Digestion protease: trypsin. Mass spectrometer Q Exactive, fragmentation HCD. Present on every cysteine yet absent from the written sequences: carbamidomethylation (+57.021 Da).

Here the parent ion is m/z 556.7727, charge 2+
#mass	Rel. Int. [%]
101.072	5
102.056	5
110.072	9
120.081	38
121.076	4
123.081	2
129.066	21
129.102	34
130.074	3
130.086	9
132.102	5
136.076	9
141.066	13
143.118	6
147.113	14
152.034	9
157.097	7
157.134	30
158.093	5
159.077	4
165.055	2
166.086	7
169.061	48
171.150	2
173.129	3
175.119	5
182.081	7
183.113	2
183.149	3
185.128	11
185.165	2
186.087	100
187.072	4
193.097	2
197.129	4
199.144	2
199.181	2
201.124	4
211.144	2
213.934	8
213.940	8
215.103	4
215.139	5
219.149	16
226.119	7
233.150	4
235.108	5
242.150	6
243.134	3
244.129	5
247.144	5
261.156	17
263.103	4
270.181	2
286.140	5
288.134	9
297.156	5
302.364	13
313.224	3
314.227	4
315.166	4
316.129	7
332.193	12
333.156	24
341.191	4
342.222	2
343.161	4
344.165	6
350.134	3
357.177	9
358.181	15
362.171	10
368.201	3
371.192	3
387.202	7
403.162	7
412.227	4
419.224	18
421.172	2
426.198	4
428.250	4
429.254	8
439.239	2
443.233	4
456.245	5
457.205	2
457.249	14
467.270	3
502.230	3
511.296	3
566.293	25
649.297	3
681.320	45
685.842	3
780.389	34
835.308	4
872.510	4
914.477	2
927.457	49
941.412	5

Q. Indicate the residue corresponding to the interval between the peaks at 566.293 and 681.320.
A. The two peaks differ by 115.027; this matches aspartate (D), residue mass 115.027.

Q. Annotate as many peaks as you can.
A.
mz,ion
186.09,b2
927.46,y8
169.06,b2-NH3
681.32,y6
120.08,immonium F
780.39,y7
129.10,y1-H2O
566.29,y5
333.16,b3
419.22,y4
261.16,y2
219.15,internal FV-CO
147.11,y1
141.07,internal SA-H2O
332.19,y3
362.17,internal FVD
130.09,y1-NH3
316.13,b3-NH3
244.13,y2-NH3
247.14,internal FV
101.07,immonium Q
158.09,a2
235.11,internal FS
159.08,internal SA
263.10,internal DF
215.10,internal VD
315.17,y3-NH3
350.13,internal DFS
421.17,internal DFSA

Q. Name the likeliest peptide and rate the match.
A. GQFVDFSANK, 99%

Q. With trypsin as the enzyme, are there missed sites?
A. It has none.

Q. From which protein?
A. Lpg1974 family pore-forming outer membrane protein (O6C86_12455, A0AAP3HF95), residues 133 to 142; the same sequence is also encoded elsewhere (other genes: 14).

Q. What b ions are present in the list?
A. b2 and b3.